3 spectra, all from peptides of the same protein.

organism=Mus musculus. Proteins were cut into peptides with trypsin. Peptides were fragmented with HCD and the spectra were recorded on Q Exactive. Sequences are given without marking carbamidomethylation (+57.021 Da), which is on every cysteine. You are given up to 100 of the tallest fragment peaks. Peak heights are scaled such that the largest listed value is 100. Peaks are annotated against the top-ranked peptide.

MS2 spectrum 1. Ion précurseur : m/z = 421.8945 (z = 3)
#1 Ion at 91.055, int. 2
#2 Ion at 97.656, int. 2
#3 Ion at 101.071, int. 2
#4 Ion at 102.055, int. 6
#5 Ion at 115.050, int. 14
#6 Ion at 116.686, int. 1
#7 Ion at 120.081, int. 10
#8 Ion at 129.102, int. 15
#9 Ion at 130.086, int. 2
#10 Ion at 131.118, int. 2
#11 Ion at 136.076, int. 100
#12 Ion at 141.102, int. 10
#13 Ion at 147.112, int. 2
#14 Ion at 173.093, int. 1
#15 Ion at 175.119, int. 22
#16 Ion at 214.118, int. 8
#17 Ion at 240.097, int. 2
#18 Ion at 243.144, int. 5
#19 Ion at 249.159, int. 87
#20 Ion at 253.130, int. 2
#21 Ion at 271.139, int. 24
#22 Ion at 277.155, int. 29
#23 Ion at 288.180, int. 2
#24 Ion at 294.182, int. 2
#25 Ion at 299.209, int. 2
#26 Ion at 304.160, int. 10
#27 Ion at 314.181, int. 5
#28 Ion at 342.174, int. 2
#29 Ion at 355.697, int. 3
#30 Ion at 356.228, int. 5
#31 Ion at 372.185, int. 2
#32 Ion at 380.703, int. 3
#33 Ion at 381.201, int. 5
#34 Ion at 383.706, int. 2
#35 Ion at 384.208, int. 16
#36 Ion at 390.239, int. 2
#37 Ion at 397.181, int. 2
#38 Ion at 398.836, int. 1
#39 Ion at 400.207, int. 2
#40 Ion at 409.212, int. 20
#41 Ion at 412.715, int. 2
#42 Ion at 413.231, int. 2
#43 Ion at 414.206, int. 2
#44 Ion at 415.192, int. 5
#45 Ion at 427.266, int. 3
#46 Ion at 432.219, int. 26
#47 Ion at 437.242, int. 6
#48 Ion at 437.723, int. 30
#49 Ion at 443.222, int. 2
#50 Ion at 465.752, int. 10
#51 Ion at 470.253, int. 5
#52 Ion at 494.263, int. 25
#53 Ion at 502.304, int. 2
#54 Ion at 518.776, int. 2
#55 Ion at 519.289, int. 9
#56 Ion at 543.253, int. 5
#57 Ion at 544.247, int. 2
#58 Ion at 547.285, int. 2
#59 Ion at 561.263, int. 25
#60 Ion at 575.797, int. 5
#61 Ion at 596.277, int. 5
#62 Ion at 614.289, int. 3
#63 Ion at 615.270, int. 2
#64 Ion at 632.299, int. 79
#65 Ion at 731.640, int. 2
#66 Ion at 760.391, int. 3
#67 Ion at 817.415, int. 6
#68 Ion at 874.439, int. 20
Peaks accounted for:
- 175.119: y1 +R
- 304.160: y2 +E
- 432.219: y3 +Q
- 561.263: y4 +E
- 632.299: y5 +A
- 874.439: y6 +K[GG]
- 437.723: y6^2+
- 494.263: y7^2+ +L
- 575.797: y8^2+ +Y
- 277.155: b2 +LY
- 390.239: b3 +L
- 414.206: y3-H2O
- 415.192: y3-NH3
- 543.253: y4-H2O
- 614.289: y5-H2O
- 615.270: y5-NH3
- 249.159: a2
- 314.181: K[GG]A internal
- 356.228: LK[GG] internal
- 427.266: LK[GG]A internal
- 443.222: K[GG]AE internal
- 519.289: YLK[GG] internal
- 101.071: imm(Q)
- 102.055: imm(E)
- 136.076: imm(Y)
Putative IDs:
* LYLK[GG]AEQER - 99%

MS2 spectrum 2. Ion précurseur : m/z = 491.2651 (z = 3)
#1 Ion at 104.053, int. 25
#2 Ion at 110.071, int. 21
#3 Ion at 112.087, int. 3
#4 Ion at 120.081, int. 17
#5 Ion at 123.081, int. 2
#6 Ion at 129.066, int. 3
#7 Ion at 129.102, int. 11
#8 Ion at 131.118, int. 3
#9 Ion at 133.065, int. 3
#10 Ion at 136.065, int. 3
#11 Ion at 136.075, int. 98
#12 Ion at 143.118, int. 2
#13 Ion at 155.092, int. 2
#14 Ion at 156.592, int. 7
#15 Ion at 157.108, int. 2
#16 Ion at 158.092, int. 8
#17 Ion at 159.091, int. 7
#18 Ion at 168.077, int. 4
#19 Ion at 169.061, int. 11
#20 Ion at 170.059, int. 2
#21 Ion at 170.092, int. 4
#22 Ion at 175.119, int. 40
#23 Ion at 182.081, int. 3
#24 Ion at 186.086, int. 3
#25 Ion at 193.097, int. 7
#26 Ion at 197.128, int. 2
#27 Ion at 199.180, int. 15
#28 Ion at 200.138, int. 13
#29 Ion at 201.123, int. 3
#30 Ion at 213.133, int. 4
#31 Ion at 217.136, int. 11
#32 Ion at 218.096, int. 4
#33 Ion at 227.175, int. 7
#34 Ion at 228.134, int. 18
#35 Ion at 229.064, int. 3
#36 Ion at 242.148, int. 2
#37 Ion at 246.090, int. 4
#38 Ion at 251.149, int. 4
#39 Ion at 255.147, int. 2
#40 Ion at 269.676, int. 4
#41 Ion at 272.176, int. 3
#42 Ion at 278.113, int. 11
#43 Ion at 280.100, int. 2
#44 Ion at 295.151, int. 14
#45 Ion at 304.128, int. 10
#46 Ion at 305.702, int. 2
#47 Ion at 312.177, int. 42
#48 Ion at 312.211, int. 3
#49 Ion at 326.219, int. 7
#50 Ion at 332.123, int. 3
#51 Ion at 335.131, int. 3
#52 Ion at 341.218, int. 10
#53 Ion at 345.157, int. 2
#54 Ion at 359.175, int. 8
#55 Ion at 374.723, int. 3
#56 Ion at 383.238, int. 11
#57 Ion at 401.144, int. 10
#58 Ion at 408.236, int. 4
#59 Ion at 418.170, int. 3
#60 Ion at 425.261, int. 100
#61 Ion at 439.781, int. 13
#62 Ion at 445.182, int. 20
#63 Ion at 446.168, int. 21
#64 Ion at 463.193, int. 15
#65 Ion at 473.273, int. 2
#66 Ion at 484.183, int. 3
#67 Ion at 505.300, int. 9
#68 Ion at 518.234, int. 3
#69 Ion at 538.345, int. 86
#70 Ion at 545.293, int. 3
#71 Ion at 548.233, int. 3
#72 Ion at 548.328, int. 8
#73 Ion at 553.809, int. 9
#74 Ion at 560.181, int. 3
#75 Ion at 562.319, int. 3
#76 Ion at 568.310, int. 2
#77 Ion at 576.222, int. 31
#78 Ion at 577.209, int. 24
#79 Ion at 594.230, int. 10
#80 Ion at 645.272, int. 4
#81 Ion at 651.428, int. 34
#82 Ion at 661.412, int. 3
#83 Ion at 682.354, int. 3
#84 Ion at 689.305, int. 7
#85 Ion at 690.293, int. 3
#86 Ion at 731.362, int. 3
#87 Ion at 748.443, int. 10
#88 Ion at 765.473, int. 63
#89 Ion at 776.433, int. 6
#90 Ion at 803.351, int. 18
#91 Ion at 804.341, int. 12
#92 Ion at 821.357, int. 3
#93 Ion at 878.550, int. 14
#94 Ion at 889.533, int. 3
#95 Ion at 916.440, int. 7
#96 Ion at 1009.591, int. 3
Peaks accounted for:
- 175.119: y1 +R
- 312.177: y2 +H
- 156.592: y2^2+
- 425.261: y3 +I
- 213.133: y3^2+
- 538.345: y4 +L
- 269.676: y4^2+
- 651.428: y5 +L
- 326.219: y5^2+
- 765.473: y6 +N
- 383.238: y6^2+
- 878.550: y7 +L
- 439.781: y7^2+
- 1009.591: y8 +M
- 505.300: y8^2+
- 562.319: y9^2+ +N
- 186.086: b2 +QG
- 463.193: b4 +YN
- 594.230: b5 +M
- 821.357: b7 +LN
- 157.108: y1-H2O
- 295.151: y2-NH3
- 408.236: y3-NH3
- 748.443: y6-NH3
- 374.723: y6-NH3^2+
- 553.809: y9-NH3^2+
- 168.077: b2-H2O
- 169.061: b2-NH3
- 332.123: b3-NH3
- 445.182: b4-H2O
- 446.168: b4-NH3
- 576.222: b5-H2O
- 577.209: b5-NH3
- 689.305: b6-H2O
- 690.293: b6-NH3
- 803.351: b7-H2O
- 804.341: b7-NH3
- 916.440: b8-H2O
- 158.092: a2
- 199.180: LL-CO internal
- 200.138: LN-CO internal
- 218.096: NM-CO internal
- 227.175: LL internal
- 228.134: LN internal
- 246.090: NM internal
- 251.149: IH internal
- 278.113: YN internal
- 335.131: GYN internal
- 341.218: LNL internal
- 359.175: NML internal
- 104.053: imm(M)
- 110.071: imm(H)
- 112.087: imm(R-NH3)
- 136.075: imm(Y)
Putative IDs:
* QGYNMLNLLIHR - 99%

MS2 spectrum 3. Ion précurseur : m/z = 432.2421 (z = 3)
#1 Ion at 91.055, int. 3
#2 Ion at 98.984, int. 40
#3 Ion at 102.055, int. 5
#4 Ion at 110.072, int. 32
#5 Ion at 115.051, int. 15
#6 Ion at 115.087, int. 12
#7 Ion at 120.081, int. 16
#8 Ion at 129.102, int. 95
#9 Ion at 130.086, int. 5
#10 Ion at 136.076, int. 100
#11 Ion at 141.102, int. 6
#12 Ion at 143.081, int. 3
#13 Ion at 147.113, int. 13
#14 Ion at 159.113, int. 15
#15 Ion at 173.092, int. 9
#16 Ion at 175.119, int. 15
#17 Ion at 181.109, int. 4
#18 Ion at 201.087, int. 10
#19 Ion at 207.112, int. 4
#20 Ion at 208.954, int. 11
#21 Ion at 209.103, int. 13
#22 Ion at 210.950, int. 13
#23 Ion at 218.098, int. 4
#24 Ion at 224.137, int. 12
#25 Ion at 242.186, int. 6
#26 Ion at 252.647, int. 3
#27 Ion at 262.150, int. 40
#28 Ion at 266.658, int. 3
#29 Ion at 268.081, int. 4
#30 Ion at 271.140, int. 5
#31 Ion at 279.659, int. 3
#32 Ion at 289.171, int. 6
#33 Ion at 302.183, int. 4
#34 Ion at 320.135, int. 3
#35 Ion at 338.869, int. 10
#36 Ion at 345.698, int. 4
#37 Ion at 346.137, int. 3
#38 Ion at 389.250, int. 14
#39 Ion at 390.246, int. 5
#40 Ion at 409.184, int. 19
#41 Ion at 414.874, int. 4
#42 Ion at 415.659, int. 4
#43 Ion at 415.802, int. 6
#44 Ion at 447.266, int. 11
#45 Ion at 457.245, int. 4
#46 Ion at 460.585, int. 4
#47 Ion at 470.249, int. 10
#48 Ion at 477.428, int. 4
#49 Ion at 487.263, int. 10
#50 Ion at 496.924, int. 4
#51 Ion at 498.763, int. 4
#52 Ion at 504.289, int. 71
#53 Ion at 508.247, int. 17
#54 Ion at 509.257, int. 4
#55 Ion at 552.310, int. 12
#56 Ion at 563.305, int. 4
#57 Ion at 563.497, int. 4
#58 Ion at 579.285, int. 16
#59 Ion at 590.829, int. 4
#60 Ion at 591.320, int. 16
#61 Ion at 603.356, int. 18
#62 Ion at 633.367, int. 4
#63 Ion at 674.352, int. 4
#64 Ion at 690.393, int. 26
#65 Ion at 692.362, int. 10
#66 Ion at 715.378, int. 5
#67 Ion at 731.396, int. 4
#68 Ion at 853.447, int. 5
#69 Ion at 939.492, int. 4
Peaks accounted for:
- 175.119: y1 +R
- 262.150: y2 +S
- 504.289: y3 +K[GG]
- 252.647: y3^2+
- 603.356: y4 +V
- 302.183: y4^2+
- 690.393: y5 +S
- 345.698: y5^2+
- 853.447: y6 +Y
- 591.320: y9^2+ +KEA
- 242.186: b2 +LK
- 692.362: b6
- 487.263: y3-NH3
- 674.352: b6-H2O
- 102.055: imm(E)
- 136.076: imm(Y)
Putative IDs:
* LKEAYSVK[GG]SR - 99%

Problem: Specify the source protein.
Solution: Pre-mRNA-processing-splicing factor 8 (Prpf8, Q99PV0).